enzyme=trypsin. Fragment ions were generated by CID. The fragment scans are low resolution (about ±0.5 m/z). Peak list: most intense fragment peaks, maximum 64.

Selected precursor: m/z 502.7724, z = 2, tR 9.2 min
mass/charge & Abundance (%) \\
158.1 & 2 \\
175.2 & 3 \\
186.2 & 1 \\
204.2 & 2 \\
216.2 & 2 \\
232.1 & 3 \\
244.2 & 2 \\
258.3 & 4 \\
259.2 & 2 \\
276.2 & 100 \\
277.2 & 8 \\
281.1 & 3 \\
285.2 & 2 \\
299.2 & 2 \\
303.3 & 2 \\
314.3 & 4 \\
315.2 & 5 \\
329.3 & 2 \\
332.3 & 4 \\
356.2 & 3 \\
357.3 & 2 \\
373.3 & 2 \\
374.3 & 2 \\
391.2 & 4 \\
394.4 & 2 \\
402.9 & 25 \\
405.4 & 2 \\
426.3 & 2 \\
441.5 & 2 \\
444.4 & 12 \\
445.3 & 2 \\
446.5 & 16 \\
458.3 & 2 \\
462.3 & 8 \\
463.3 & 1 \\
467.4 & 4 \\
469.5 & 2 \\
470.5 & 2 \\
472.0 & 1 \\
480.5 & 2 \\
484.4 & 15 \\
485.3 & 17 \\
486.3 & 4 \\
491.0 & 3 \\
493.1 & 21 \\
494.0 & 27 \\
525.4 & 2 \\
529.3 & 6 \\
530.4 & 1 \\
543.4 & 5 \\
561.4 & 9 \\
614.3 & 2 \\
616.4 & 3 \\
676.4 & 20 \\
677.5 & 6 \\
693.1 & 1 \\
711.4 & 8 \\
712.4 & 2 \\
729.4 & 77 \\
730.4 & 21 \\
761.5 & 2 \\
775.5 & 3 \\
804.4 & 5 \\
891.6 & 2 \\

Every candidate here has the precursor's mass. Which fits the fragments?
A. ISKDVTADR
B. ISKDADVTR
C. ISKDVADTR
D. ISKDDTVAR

ISKDVADTR, candidate C. Looking at matched b and y ions, we get 13 for A, 14 for B, 17 for C and 10 for D.

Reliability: 0.99
Fragment matches: y2 = 276.2, b7 = 729.4, p-H2O²⁺ = 494.0, y7²⁺ = 402.9, b7 13C = 730.4, y6 = 676.4, y8²⁺ = 446.5, b4 = 444.4, y5 = 561.4, b7-H2O = 711.4, y4 = 462.3, y6 13C = 677.5, y2-H2O = 258.3, y3 = 391.2, y1 = 175.2, b6 = 614.3, b3 = 329.3, y3-H2O = 373.3, y4 13C = 463.3